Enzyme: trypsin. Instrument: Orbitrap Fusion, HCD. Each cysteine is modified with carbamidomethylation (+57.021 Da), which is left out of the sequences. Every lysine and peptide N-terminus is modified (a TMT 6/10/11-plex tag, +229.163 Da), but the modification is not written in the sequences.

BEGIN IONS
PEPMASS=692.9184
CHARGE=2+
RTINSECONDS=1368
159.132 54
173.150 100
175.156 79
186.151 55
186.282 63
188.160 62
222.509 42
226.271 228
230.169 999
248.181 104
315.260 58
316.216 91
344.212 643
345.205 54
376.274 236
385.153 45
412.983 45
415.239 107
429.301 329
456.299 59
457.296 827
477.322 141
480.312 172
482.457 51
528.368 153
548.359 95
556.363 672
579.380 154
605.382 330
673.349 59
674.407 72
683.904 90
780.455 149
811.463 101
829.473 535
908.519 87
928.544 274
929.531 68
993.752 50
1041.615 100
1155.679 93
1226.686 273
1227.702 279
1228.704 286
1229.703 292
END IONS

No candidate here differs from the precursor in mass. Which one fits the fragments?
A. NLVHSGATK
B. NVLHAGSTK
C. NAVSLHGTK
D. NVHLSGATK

Answer: A

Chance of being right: 0.99
Explained peaks: 376.274 [y1], 477.322 [y2], 548.359 [y3], 605.382 [y4], 829.473 [y6], 415.239 [y6(2+)], 928.544 [y7], 1041.615 [y8], 344.212 [b1], 457.296 [b2], 556.363 [b3], 780.455 [b5], 908.519 [b7], 674.407 [y5-H2O], 811.463 [y6-H2O], 316.216 [a1], 429.301 [a2], 528.368 [a3], 230.169 [whole tag]